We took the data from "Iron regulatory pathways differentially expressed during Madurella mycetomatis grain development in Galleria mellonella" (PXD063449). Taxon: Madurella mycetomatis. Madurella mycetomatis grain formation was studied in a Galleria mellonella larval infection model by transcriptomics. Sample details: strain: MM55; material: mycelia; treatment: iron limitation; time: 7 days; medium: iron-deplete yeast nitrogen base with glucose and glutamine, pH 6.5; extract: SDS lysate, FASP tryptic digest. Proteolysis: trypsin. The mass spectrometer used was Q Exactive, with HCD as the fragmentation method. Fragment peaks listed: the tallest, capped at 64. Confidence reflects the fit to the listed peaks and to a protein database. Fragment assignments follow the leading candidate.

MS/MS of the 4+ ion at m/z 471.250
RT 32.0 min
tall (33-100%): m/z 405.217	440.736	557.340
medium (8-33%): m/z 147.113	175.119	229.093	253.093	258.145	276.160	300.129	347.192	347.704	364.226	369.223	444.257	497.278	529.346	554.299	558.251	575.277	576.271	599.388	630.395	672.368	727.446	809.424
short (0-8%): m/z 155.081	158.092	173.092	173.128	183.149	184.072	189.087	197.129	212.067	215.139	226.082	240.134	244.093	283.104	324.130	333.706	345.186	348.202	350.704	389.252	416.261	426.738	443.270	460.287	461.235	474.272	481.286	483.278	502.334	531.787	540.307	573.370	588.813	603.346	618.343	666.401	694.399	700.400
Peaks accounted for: 147.11 [y1], 347.19 [y3], 461.24 [y4], 575.28 [y5], 345.19 [b3], 444.26 [b4], 557.34 [b5], 694.40 [b6], 347.70 [b6(2+)], 809.42 [b7], 405.22 [b7(2+)], 440.74 [b8(2+)], 497.28 [b9(2+)], 554.30 [b10(2+)], 258.15 [y2-H2O], 558.25 [y5-NH3], 588.81 [b11-H2O(2+)], 416.26 [a4], 529.35 [a5], 666.40 [a6], 189.09 [int TS], 229.09 [int NN], 253.09 [int HD], 300.13 [int NNA], 324.13 [int HDA]
Candidates, best first:
#1 RTSVLHDALNSINNAEK (prob. 0.99)
PTMs: none
Molecular formula: C78H132N26O28
Explained intensity: 62%
Bond coverage: 12 of 16
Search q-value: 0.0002
Taxon: Madurella mycetomatis
Order not fixed by the main ion series: R1-S3, S11-I12, A15-E16